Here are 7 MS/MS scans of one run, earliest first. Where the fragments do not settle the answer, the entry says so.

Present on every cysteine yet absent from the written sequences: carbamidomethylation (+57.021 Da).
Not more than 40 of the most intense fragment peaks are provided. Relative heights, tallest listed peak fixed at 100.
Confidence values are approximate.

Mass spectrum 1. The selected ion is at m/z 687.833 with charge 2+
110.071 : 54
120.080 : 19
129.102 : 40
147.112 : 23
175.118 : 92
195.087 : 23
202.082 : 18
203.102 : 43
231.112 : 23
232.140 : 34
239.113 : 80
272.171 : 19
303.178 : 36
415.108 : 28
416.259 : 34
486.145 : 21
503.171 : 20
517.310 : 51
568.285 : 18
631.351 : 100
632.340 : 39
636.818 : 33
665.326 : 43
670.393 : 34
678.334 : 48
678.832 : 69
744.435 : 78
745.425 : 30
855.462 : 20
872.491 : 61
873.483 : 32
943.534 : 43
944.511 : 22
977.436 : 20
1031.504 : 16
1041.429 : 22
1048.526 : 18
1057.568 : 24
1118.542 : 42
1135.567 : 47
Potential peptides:
1. SN(deam)DNAQINTLAGR (confidence 0.85)
Fragment matches:
110.071 : 54 [?]
120.080 : 19 [?]
129.102 : 40 [?]
147.112 : 23 [?]
175.118 : 92 [y1]
195.087 : 23 [?]
202.082 : 18 [?]
203.102 : 43 [?]
231.112 : 23 [?]
232.140 : 34 [y2]
239.113 : 80 [?]
272.171 : 19 [?]
303.178 : 36 [y3]
415.108 : 28 [b4-NH3]
416.259 : 34 [y4]
486.145 : 21 [b5-NH3]
503.171 : 20 [b5]
517.310 : 51 [y5]
568.285 : 18 [?]
631.351 : 100 [y6]
632.340 : 39 [?]
636.818 : 33 [?]
665.326 : 43 [?]
670.393 : 34 [?]
678.334 : 48 [?]
678.832 : 69 [prec-H2O(2+)]
744.435 : 78 [y7]
745.425 : 30 [?]
855.462 : 20 [y8-NH3]
872.491 : 61 [y8]
873.483 : 32 [?]
943.534 : 43 [y9]
944.511 : 22 [?]
977.436 : 20 [?]
1031.504 : 16 [?]
1041.429 : 22 [?]
1048.526 : 18 [?]
1057.568 : 24 [y10]
1118.542 : 42 [?]
1135.567 : 47 [?]

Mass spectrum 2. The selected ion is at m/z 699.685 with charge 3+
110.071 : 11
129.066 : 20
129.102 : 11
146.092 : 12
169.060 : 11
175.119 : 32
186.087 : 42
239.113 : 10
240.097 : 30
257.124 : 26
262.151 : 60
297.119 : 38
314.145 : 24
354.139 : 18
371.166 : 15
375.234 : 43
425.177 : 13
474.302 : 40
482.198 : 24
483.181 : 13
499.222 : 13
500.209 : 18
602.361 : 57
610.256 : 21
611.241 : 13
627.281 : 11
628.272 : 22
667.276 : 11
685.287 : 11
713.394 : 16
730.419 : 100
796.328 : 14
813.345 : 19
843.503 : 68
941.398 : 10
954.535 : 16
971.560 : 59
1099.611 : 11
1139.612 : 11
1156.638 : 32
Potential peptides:
1. QQGGQ(deam)QGQQGQQLQQVISR (confidence 0.90)
2. QQGGQQ(deam)GQQGQQLQQVISR (confidence 0.05)
The site of the modification is ambiguous.
Fragment matches (best match):
110.071 : 11 [?]
129.066 : 20 [?]
129.102 : 11 [?]
146.092 : 12 [?]
169.060 : 11 [?]
175.119 : 32 [y1]
186.087 : 42 [internal QG]
239.113 : 10 [b2-H2O]
240.097 : 30 [b2-NH3]
257.124 : 26 [b2]
262.151 : 60 [y2]
297.119 : 38 [b3-NH3]
314.145 : 24 [b3]
354.139 : 18 [b4-NH3]
371.166 : 15 [b4]
375.234 : 43 [y3]
425.177 : 13 [?]
474.302 : 40 [y4]
482.198 : 24 [b5-H2O]
483.181 : 13 [b5-NH3]
499.222 : 13 [?]
500.209 : 18 [b5]
602.361 : 57 [y5]
610.256 : 21 [b6-H2O]
611.241 : 13 [b6-NH3]
627.281 : 11 [?]
628.272 : 22 [b6]
667.276 : 11 [b7-H2O]
685.287 : 11 [b7]
713.394 : 16 [y6-NH3]
730.419 : 100 [y6]
796.328 : 14 [?]
813.345 : 19 [b8]
843.503 : 68 [y7]
941.398 : 10 [b9]
954.535 : 16 [y8-NH3]
971.560 : 59 [y8]
1099.611 : 11 [y9]
1139.612 : 11 [y10-NH3]
1156.638 : 32 [y10]

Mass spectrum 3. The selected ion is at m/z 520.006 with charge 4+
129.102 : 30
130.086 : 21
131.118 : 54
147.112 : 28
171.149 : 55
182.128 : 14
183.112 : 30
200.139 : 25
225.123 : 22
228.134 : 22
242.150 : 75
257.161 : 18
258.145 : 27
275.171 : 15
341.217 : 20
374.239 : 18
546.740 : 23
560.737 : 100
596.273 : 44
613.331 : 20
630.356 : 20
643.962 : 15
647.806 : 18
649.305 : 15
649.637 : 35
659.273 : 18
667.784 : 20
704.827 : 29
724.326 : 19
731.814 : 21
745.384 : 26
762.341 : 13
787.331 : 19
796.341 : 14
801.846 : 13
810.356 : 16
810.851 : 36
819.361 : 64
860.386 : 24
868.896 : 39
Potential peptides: unassigned

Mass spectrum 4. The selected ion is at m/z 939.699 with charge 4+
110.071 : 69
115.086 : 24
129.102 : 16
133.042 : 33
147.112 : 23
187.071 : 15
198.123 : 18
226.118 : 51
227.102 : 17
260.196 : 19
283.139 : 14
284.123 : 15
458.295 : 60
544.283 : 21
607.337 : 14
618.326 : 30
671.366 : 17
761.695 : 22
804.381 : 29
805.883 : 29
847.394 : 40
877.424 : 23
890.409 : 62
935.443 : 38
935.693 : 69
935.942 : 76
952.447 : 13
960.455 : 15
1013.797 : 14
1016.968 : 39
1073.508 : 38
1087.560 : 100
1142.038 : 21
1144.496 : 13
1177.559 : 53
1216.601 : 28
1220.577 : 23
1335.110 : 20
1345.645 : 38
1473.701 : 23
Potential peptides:
1. PQGPQ(deam)QRPPLLQQCCNELHQEEPLCVCPTLK (confidence 0.35)
2. PQGPQQ(deam)RPPLLQQCCNELHQEEPLCVCPTLK (confidence 0.35)
3. PQ(deam)GPQQRPPLLQQCCNELHQEEPLCVCPTLK (confidence 0.20)
The site of the modification is ambiguous.
Fragment matches (best match):
110.071 : 69 [imm H]
115.086 : 24 [?]
129.102 : 16 [y1-H2O]
133.042 : 33 [imm C(cam)]
147.112 : 23 [y1]
187.071 : 15 [?]
198.123 : 18 [a2]
226.118 : 51 [b2]
227.102 : 17 [internal PQ(deam)]
260.196 : 19 [y2]
283.139 : 14 [b3]
284.123 : 15 [internal GPQ(deam)]
458.295 : 60 [y4]
544.283 : 21 [y9(2+)]
607.337 : 14 [b11(2+)]
618.326 : 30 [y5]
671.366 : 17 [b12(2+)]
761.695 : 22 [b19(3+)]
804.381 : 29 [b20(3+)]
805.883 : 29 [y13(2+)]
847.394 : 40 [b21(3+)]
877.424 : 23 [y7]
890.409 : 62 [b22(3+)]
935.443 : 38 [prec-NH3(4+)]
935.693 : 69 [prec-NH3(4+) M+1]
935.942 : 76 [prec-NH3(4+) M+2]
952.447 : 13 [b16(2+)]
960.455 : 15 [b24(3+)]
1013.797 : 14 [b25(3+)]
1016.968 : 39 [b17(2+)]
1073.508 : 38 [b18(2+)]
1087.560 : 100 [y9]
1142.038 : 21 [b19(2+)]
1144.496 : 13 [?]
1177.559 : 53 [y29(3+)]
1216.601 : 28 [y10]
1220.577 : 23 [?]
1335.110 : 20 [b22(2+)]
1345.645 : 38 [y11]
1473.701 : 23 [y12]

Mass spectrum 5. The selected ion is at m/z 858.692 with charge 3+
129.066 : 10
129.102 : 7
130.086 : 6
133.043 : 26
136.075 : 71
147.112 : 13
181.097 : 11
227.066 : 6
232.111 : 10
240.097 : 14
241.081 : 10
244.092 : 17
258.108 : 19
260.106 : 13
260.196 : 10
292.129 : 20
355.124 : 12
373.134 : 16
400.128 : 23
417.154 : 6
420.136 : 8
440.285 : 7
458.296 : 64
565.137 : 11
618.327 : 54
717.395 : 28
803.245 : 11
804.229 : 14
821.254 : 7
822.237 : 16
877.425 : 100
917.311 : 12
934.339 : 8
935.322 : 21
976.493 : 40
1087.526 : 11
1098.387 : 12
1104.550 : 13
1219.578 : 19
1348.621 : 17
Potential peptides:
1. EQCCN(deam)ELYQEDQVCVCPTLK (confidence 0.85)
Fragment matches:
129.066 : 10 [?]
129.102 : 7 [y1-H2O]
130.086 : 6 [y1-NH3]
133.043 : 26 [imm C(cam)]
136.075 : 71 [imm Y]
147.112 : 13 [y1]
181.097 : 11 [?]
227.066 : 6 [?]
232.111 : 10 [internal VC-CO]
240.097 : 14 [b2-H2O]
241.081 : 10 [b2-NH3]
244.092 : 17 [internal DQ]
258.108 : 19 [b2]
260.106 : 13 [internal VC]
260.196 : 10 [y2]
292.129 : 20 [internal YQ]
355.124 : 12 [internal QED-H2O]
373.134 : 16 [internal QED]
400.128 : 23 [b3-H2O]
417.154 : 6 [?]
420.136 : 8 [internal CVC]
440.285 : 7 [y4-H2O]
458.296 : 64 [y4]
565.137 : 11 [internal CCN(deam)E]
618.327 : 54 [y5]
717.395 : 28 [y6]
803.245 : 11 [?]
804.229 : 14 [b6-H2O]
821.254 : 7 [?]
822.237 : 16 [b6]
877.425 : 100 [y7]
917.311 : 12 [b7-H2O]
934.339 : 8 [?]
935.322 : 21 [b7]
976.493 : 40 [y8]
1087.526 : 11 [y9-NH3]
1098.387 : 12 [b8]
1104.550 : 13 [y9]
1219.578 : 19 [y10]
1348.621 : 17 [y11]

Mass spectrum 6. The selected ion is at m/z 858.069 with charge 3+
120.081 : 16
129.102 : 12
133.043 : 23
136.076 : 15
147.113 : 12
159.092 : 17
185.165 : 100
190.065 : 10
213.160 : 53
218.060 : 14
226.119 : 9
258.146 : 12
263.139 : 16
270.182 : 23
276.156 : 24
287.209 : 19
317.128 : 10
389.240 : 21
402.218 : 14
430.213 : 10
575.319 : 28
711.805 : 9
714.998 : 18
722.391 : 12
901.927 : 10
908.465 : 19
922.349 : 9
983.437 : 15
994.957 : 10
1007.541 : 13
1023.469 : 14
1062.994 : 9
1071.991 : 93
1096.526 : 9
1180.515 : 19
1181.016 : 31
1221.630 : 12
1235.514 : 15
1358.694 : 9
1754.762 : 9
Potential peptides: no confident match

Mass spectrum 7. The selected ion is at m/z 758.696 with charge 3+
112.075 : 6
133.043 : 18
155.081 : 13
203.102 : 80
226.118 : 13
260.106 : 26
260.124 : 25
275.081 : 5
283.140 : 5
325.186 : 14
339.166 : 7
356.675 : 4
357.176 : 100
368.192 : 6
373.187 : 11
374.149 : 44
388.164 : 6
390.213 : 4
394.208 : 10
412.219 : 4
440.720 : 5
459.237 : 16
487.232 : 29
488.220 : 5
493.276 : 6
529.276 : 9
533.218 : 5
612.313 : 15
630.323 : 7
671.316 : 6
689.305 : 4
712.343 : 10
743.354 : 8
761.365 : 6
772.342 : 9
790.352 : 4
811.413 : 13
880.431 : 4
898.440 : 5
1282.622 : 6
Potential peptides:
1. VCNIPQVSVCPFQK(fo)TMPGPS (confidence 0.90)
Fragment matches:
112.075 : 6 [?]
133.043 : 18 [imm C(cam)]
155.081 : 13 [internal PG]
203.102 : 80 [y2]
226.118 : 13 [internal PQ]
260.106 : 26 [b2]
260.124 : 25 [y3]
275.081 : 5 [internal CN]
283.140 : 5 [?]
325.186 : 14 [internal NIP]
339.166 : 7 [y4-H2O]
356.675 : 4 [?]
357.176 : 100 [y4]
368.192 : 6 [?]
373.187 : 11 [internal PFQ]
374.149 : 44 [b3]
388.164 : 6 [internal CNI]
390.213 : 4 [?]
394.208 : 10 [?]
412.219 : 4 [internal PQVS]
440.720 : 5 [?]
459.237 : 16 [a4]
487.232 : 29 [b4]
488.220 : 5 [y5]
493.276 : 6 [?]
529.276 : 9 [internal PFQK(fo)]
533.218 : 5 [internal CPFQ]
612.313 : 15 [?]
630.323 : 7 [internal PFQK(fo)T]
671.316 : 6 [internal PQVSVC]
689.305 : 4 [?]
712.343 : 10 [b6]
743.354 : 8 [?]
761.365 : 6 [internal PFQK(fo)TM]
772.342 : 9 [?]
790.352 : 4 [?]
811.413 : 13 [b7]
880.431 : 4 [b8-H2O]
898.440 : 5 [b8]
1282.622 : 6 [?]

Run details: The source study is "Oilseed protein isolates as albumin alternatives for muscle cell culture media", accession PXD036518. Conditions of this sample: organism: Brassica napus; material: rapeseed protein isolate; extract: alkaline extraction, acid precipitation, soluble at pH 7.2, ultrafiltration 3 kDa. Enzyme used for proteolysis: trypsin. Instrument and fragmentation method: Orbitrap Exploris 480, HCD.